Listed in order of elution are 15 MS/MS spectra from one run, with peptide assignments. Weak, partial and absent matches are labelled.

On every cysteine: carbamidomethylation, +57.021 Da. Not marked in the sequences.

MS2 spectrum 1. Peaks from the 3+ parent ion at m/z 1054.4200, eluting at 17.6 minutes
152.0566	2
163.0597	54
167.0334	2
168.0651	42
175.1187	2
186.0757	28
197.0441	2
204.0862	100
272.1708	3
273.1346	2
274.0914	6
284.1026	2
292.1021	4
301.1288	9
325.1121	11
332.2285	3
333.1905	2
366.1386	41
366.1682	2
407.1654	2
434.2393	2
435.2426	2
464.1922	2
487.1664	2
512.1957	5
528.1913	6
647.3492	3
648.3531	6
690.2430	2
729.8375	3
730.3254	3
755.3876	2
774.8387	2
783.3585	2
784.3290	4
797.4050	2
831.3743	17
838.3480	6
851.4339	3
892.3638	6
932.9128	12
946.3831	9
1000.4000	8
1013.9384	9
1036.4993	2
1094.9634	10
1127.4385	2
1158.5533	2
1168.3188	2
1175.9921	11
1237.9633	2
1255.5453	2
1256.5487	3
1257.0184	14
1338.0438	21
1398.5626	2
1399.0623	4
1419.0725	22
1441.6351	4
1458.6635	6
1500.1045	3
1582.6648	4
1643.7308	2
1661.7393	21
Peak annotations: 332.2285 = y3 | 301.1288 = b2 | 464.1922 = b3 | 1127.4385 = b9 | 273.1346 = a2 | 168.0651 = HexNAc-2H2O oxonium | 186.0757 = HexNAc-H2O oxonium | 204.0862 = HexNAc oxonium | 366.1386 = HexHexNAc oxonium | 528.1913 = Hex2HexNAc oxonium | 729.8375 = Y0++ | 784.3290 = Y5+++ | 831.3743 = Y1++ | 932.9128 = Y2++ | 1013.9384 = Y3++ | 1094.9634 = Y4++ | 1175.9921 = Y5++ | 1458.6635 = Y0 | 1661.7393 = Y1
Plausible peptides:
* YHYNGTFEDGKK with an N-glycan of about 1703 Da, composition not settled | 90%

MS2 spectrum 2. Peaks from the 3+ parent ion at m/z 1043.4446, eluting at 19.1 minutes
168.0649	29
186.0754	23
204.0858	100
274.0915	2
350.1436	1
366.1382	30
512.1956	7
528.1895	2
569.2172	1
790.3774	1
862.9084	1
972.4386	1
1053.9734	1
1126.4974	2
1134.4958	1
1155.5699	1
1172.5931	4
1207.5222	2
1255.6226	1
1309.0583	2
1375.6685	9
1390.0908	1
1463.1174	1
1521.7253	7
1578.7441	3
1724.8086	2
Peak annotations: none made
Plausible peptides: unassigned

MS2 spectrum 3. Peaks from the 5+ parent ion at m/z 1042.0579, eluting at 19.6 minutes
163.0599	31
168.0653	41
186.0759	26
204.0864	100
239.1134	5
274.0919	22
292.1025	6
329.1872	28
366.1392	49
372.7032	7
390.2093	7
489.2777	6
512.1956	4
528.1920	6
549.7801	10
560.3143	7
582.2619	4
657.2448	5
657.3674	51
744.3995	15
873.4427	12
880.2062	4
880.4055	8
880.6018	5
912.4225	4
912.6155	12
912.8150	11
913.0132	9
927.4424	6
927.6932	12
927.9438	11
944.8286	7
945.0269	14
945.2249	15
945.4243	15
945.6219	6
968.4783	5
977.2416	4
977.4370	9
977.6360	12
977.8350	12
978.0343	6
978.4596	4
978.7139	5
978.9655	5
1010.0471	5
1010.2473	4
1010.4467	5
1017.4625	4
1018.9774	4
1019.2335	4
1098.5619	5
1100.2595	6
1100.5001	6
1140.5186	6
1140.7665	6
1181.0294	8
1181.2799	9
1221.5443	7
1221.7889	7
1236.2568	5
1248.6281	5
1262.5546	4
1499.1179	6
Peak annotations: none made
Plausible peptides: unknown

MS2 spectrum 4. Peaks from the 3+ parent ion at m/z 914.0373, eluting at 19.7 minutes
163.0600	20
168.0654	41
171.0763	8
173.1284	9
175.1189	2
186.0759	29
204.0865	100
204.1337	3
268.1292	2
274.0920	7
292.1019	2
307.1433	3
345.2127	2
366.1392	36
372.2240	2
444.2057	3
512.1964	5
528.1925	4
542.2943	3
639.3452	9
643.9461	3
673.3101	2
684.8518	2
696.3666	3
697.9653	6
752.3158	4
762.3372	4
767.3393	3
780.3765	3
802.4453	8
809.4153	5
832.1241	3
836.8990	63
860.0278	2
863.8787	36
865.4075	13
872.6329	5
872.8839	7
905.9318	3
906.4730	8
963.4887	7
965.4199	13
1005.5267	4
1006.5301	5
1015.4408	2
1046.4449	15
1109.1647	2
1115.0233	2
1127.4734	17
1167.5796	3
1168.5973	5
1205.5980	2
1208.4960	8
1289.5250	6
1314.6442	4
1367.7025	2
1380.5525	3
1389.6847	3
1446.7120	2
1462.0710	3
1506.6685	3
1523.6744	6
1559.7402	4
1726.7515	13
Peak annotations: 307.1433 = y2 | 444.2057 = y3 | 673.3101 = y5 | 1046.4449 = y8-H2O | 168.0654 = HexNAc-2H2O oxonium | 186.0759 = HexNAc-H2O oxonium | 204.0865 = HexNAc oxonium | 366.1392 = HexHexNAc oxonium | 528.1925 = Hex2HexNAc oxonium | 643.9461 = Y2+++ | 697.9653 = Y3+++ | 762.3372 = Y0++ | 863.8787 = Y1++ | 965.4199 = Y2++ | 1127.4734 = Y4++ | 1208.4960 = Y5++ | 1523.6744 = Y0 | 1726.7515 = Y1
Plausible peptides:
* AMSGINNYTQHCK carrying about 1216 Da of N-glycan of unsettled composition | 90%

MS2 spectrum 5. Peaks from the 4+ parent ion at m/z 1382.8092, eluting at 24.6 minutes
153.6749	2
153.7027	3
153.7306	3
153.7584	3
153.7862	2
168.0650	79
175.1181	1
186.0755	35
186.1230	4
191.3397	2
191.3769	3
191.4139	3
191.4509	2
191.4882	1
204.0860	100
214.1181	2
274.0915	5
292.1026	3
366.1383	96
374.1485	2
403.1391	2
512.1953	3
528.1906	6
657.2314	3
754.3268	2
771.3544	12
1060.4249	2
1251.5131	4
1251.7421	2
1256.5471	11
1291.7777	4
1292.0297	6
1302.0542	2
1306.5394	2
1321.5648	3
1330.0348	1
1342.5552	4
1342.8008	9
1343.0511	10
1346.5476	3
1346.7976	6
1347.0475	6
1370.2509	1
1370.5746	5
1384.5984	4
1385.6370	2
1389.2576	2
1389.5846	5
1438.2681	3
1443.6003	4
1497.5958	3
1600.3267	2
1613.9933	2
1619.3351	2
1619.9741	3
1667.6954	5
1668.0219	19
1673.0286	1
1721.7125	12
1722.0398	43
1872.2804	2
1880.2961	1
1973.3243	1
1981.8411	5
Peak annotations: none made
Plausible peptides: unassigned

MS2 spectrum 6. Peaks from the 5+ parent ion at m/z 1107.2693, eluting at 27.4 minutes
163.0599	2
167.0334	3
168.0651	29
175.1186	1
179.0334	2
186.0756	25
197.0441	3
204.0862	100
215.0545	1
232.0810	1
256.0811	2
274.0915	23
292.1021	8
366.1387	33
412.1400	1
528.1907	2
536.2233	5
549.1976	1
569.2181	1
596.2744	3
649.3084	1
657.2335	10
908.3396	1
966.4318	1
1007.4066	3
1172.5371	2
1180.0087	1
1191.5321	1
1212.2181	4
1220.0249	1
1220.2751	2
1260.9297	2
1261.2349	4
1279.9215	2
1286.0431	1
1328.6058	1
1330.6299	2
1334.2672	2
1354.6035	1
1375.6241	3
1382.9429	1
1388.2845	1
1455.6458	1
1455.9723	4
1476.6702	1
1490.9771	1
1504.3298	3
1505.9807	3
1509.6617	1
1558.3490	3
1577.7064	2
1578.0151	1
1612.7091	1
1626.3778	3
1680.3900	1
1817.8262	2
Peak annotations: none made
Plausible peptides: no reliable match

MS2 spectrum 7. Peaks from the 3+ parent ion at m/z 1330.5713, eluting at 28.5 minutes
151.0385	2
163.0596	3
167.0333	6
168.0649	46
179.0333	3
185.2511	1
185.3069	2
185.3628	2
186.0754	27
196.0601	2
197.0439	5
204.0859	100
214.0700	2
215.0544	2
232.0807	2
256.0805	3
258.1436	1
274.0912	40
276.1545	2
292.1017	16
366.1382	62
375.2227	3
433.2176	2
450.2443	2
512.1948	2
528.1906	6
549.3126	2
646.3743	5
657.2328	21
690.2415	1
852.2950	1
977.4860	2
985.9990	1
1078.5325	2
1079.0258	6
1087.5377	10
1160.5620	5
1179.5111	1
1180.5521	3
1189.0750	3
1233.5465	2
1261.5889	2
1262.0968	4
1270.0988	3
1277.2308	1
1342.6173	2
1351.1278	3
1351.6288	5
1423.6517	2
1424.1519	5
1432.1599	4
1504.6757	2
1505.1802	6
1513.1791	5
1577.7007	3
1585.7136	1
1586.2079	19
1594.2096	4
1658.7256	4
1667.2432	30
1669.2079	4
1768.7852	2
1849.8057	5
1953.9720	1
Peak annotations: 276.1545 = y2 | 375.2227 = y3 | 646.3743 = y6 | 450.2443 = b4 | 549.3126 = b5 | 258.1436 = y2-H2O | 433.2176 = b4-NH3 | 1078.5325 = b10-H2O | 168.0649 = HexNAc-2H2O oxonium | 186.0754 = HexNAc-H2O oxonium | 204.0859 = HexNAc oxonium | 274.0912 = NeuAc-H2O oxonium | 292.1017 = NeuAc oxonium | 366.1382 = HexHexNAc oxonium | 512.1948 = HexHexNAcFuc oxonium | 528.1906 = Hex2HexNAc oxonium | 657.2328 = HexHexNAcNeuAc oxonium | 985.9990 = Y0++ | 1087.5377 = Y1++ | 1160.5620 = Y1+Fuc++ | 1189.0750 = Y2++ | 1262.0968 = Y2+Fuc++ | 1270.0988 = Y3++ | 1351.1278 = Y4++ | 1432.1599 = Y5++ | 1351.6288 = Y4++ iso1
Plausible peptides:
* QAIHVGN[+2018.7084]QTFNDGTIVEK | 90%

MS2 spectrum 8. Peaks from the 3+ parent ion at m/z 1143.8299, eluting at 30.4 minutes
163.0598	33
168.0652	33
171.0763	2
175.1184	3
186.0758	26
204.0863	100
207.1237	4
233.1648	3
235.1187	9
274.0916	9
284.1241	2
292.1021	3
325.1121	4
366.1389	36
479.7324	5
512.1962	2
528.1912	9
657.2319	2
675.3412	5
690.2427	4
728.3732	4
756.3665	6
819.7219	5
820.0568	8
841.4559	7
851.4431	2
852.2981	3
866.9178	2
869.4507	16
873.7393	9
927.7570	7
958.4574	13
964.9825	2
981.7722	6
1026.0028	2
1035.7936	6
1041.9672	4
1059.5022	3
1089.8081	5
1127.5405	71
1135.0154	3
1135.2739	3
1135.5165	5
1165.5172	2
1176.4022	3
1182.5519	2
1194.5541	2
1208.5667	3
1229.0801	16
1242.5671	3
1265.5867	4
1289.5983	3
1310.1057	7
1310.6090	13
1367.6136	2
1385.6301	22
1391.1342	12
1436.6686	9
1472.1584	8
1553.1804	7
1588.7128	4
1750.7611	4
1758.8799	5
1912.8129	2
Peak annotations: 175.1184 = y1 | 1182.5519 = y11 | 756.3665 = b7 | 869.4507 = b8 | 866.9178 = b16++ | 1165.5172 = y11-NH3 | 851.4431 = b8-H2O | 233.1648 = a2 | 728.3732 = a7 | 841.4559 = a8 | 168.0652 = HexNAc-2H2O oxonium | 186.0758 = HexNAc-H2O oxonium | 204.0863 = HexNAc oxonium | 366.1389 = HexHexNAc oxonium | 528.1912 = Hex2HexNAc oxonium | 819.7219 = Y2+++ | 873.7393 = Y3+++ | 927.7570 = Y4+++ | 981.7722 = Y5+++ | 1026.0028 = Y0++ | 1127.5405 = Y1++ | 1229.0801 = Y2++ | 1310.1057 = Y3++ | 1391.1342 = Y4++ | 1472.1584 = Y5++ | 207.1237 = PH-CO internal | 235.1187 = PH internal | 820.0568 = Y2+++ iso1 | 1310.6090 = Y3++ iso1
Plausible peptides:
* FLSSSPHLPPSSYFNASGR carrying about 1378 Da of N-glycan of unsettled composition | 90%

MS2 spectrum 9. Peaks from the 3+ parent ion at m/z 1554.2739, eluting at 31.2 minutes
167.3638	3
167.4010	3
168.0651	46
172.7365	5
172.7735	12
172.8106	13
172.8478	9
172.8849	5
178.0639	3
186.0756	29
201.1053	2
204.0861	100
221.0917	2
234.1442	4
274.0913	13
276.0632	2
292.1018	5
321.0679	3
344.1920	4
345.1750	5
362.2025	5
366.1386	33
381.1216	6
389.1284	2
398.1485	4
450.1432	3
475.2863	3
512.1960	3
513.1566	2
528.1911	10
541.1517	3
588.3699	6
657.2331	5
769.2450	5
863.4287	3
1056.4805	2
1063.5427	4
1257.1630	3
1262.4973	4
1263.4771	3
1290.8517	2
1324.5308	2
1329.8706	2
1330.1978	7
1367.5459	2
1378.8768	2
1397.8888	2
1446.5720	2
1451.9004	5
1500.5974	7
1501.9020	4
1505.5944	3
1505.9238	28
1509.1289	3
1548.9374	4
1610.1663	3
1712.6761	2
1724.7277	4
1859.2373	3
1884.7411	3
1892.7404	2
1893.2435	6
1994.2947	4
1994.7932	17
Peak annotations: 234.1442 = y2 | 362.2025 = y3 | 475.2863 = y4 | 588.3699 = y5 | 863.4287 = y7 | 1063.5427 = y9 | 1367.5459 = y22++ | 221.0917 = b2 | 381.1216 = b3 | 541.1517 = b4 | 769.2450 = b6 | 344.1920 = y3-H2O | 345.1750 = y3-NH3 | 513.1566 = a4 | 168.0651 = HexNAc-2H2O oxonium | 186.0756 = HexNAc-H2O oxonium | 204.0861 = HexNAc oxonium | 366.1386 = HexHexNAc oxonium | 512.1960 = HexHexNAcFuc oxonium | 528.1911 = Hex2HexNAc oxonium | 1505.5944 = Y4+++ | 1892.7404 = Y0++ | 1994.2947 = Y1++ | 276.0632 = CD internal | 321.0679 = CC internal | 389.1284 = CPM internal | 1893.2435 = Y0++ iso1 | 1994.7932 = Y1++ iso1
Plausible peptides:
* YGCCPMPNATCCSDHLHCCPQDTVCDLIQSK plus an N-glycan near 876 Da; its composition is open | 90%

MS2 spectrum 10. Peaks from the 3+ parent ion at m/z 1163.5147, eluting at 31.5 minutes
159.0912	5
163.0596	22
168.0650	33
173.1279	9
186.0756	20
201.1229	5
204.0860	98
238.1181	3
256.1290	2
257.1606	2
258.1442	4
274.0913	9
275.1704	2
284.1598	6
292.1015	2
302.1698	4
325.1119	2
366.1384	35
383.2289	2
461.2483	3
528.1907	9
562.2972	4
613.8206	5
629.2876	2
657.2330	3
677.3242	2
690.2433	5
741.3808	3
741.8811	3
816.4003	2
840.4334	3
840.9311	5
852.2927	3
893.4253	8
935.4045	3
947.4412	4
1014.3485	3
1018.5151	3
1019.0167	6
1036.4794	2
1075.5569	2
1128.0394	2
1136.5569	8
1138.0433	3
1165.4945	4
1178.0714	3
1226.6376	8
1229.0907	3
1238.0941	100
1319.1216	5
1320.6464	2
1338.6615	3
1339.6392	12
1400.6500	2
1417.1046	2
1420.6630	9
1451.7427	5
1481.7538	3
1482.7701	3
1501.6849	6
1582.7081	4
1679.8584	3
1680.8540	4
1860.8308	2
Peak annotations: 275.1704 = y2 | 461.2483 = y3 | 562.2972 = y4 | 677.3242 = y5 | 935.4045 = y7 | 1165.4945 = y9 | 201.1229 = b2 | 302.1698 = b3 | 257.1606 = y2-H2O | 258.1442 = y2-NH3 | 1582.7081 = y13-H2O | 284.1598 = b3-H2O | 383.2289 = b4-H2O | 173.1279 = a2 | 168.0650 = HexNAc-2H2O oxonium | 186.0756 = HexNAc-H2O oxonium | 204.0860 = HexNAc oxonium | 366.1384 = HexHexNAc oxonium | 528.1907 = Hex2HexNAc oxonium | 893.4253 = Y2+++ | 947.4412 = Y3+++ | 1136.5569 = Y0++ | 1238.0941 = Y1++ | 1339.6392 = Y2++ | 1420.6630 = Y3++ | 1501.6849 = Y4++ | 159.0912 = imm W
Plausible peptides:
* SITVTLGAHNITEEEDTWQK, glycosylated (about 1216 Da of glycan, composition uncertain) | 90%

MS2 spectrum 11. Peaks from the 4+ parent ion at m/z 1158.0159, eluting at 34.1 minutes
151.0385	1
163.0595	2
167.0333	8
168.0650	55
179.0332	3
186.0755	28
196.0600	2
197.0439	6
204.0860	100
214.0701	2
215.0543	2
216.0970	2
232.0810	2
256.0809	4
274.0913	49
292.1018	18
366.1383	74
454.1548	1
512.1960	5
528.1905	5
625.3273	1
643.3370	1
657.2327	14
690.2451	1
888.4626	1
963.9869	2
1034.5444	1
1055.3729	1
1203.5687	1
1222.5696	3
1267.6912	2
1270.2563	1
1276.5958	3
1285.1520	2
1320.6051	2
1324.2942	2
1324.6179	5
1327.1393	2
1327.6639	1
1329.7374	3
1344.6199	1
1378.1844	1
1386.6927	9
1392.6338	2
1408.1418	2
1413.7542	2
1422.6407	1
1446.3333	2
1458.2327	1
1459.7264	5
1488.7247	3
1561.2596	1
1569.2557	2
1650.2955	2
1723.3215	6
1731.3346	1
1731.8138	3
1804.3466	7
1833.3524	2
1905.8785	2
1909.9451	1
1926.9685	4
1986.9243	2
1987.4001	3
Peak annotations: none made
Plausible peptides: unassigned

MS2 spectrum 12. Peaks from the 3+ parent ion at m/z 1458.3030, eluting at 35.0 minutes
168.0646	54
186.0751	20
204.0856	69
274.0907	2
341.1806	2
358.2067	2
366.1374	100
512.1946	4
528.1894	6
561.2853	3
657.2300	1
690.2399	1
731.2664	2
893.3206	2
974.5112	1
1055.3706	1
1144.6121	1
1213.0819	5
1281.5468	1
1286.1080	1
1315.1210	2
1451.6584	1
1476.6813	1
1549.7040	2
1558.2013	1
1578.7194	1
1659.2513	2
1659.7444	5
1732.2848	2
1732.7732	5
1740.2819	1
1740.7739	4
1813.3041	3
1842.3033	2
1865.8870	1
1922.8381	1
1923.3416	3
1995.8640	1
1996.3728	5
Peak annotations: none made
Plausible peptides: no reliable match

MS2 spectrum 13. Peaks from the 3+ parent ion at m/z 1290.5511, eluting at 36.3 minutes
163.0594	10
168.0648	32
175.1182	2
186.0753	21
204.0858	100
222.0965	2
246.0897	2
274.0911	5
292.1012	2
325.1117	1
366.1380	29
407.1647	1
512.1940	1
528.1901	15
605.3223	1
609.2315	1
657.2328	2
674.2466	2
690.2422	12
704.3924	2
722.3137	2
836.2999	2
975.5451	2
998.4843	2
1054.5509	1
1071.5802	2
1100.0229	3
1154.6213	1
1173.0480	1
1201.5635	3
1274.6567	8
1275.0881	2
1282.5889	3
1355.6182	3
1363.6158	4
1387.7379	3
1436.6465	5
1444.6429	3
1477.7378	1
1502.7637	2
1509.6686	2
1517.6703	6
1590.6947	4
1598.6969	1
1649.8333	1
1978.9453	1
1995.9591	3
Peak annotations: 175.1182 = y1 | 1071.5802 = y10 | 246.0897 = b2 | 609.2315 = b5 | 722.3137 = b6 | 1054.5509 = y10-NH3 | 168.0648 = HexNAc-2H2O oxonium | 186.0753 = HexNAc-H2O oxonium | 204.0858 = HexNAc oxonium | 366.1380 = HexHexNAc oxonium | 512.1940 = HexHexNAcFuc oxonium | 528.1901 = Hex2HexNAc oxonium | 998.4843 = Y1++ | 1100.0229 = Y2++ | 1173.0480 = Y2+Fuc++ | 1995.9591 = Y1
Plausible peptides:
* NMTFDLPSDATVVLNR, glycosylated (about 2077 Da of glycan, composition uncertain) | 90%

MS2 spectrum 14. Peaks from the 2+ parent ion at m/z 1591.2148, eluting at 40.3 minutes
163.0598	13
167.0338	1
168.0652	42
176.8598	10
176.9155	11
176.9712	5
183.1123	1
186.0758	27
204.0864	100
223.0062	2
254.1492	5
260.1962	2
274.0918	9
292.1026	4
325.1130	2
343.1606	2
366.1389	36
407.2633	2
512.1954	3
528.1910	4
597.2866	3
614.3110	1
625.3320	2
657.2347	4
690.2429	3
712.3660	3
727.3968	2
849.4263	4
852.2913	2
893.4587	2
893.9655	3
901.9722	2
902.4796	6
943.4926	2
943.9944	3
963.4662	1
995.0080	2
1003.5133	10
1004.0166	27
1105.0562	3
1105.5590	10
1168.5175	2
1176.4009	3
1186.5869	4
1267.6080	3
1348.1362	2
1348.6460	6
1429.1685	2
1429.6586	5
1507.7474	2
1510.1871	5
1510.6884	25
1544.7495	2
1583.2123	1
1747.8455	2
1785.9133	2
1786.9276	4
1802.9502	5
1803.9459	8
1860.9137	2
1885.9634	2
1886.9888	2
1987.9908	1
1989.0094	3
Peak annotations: 260.1962 = y2 | 407.2633 = y3 | 625.3320 = y5 | 712.3660 = y6 | 849.4263 = y7 | 963.4662 = y8 | 614.3110 = b6 | 727.3968 = b7 | 183.1123 = b2-H2O | 254.1492 = b3-H2O | 597.2866 = b6-NH3 | 168.0652 = HexNAc-2H2O oxonium | 186.0758 = HexNAc-H2O oxonium | 204.0864 = HexNAc oxonium | 366.1389 = HexHexNAc oxonium | 528.1910 = Hex2HexNAc oxonium | 901.9722 = Y0++ | 1003.5133 = Y1++ | 1105.0562 = Y2++ | 1348.1362 = Y5++ | 1802.9502 = Y0 | 343.1606 = LDN internal | 1348.6460 = Y5++ iso1 | 1803.9459 = Y0 iso1
Plausible peptides:
* LSALDNLLNHSSMFLK with an N-glycan of about 1378 Da, composition not settled | 90%

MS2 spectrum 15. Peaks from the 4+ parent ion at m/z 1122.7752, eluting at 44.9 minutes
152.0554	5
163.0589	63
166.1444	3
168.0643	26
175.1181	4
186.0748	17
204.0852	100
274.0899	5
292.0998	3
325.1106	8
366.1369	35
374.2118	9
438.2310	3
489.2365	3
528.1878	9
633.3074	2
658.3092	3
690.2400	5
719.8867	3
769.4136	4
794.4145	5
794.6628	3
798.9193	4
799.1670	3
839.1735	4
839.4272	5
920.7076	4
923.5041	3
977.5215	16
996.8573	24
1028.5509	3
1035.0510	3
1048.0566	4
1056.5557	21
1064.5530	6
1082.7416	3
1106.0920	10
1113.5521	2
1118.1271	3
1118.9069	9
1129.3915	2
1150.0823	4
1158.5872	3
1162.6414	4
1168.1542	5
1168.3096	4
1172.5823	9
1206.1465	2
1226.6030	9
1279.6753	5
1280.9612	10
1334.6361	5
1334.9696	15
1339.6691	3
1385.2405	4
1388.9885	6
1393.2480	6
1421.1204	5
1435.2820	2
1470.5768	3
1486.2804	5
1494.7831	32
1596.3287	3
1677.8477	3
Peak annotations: 175.1181 = y1 | 374.2118 = y3 | 489.2365 = y4 | 719.8867 = y13++ | 977.5215 = y18++ | 1056.5557 = y20++ | 1106.0920 = y21++ | 1162.6414 = y22++ | 1206.1465 = y23++ | 1279.6753 = y24++ | 168.0643 = HexNAc-2H2O oxonium | 186.0748 = HexNAc-H2O oxonium | 204.0852 = HexNAc oxonium | 366.1369 = HexHexNAc oxonium | 528.1878 = Hex2HexNAc oxonium | 839.1735 = Y3++++ | 996.8573 = Y1+++ | 1064.5530 = Y2+++ | 1172.5823 = Y4+++ | 1226.6030 = Y5+++ | 1393.2480 = Y0++ | 1494.7831 = Y1++ | 1596.3287 = Y2++ | 839.4272 = Y3++++ iso1
Plausible peptides:
* LNFSLVGTPLSAFGNLRPVLAEDAQR, glycosylated (about 1703 Da of glycan, composition uncertain) | 90%

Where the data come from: The digest was prepared with trypsin. The spectra were recorded with HCD fragmentation.